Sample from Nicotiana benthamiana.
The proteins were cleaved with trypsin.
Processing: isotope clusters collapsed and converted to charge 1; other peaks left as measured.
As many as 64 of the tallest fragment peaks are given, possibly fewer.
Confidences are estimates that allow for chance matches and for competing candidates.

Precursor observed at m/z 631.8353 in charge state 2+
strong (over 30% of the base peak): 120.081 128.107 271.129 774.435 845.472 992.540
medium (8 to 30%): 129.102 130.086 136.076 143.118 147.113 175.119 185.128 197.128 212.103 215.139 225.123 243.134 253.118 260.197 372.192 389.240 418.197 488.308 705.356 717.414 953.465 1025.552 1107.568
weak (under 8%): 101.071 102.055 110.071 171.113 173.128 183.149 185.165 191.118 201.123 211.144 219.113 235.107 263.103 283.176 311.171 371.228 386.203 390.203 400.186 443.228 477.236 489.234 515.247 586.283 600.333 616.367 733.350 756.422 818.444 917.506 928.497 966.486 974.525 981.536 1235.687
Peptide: [Acetyl]-LDFAGTQVEIK (0.80)
Neutral mass: 1261.656 Da
Peak labels: 147.113 (y1), 260.197 (y2), 389.240 (y3), 488.308 (y4), 616.367 (y5), 717.414 (y6), 774.435 (y7), 845.472 (y8), 992.540 (y9), 1107.568 (y10), 271.129 (b2), 418.197 (b3), 489.234 (b4), 129.102 (y1-H2O), 130.086 (y1-NH3), 371.228 (y3-H2O), 756.422 (y7-H2O), 974.525 (y9-H2O), 253.118 (b2-H2O), 400.186 (b3-H2O), 128.107 (a1), 243.134 (a2), 390.203 (a3), 191.118 (internal FA-CO), 219.113 (internal FA), 235.107 (internal DF-CO), 263.103 (internal DF), 386.203 (internal GTQV), 101.071 (Imm-Q), 102.055 (Imm-E), 120.081 (Imm-F)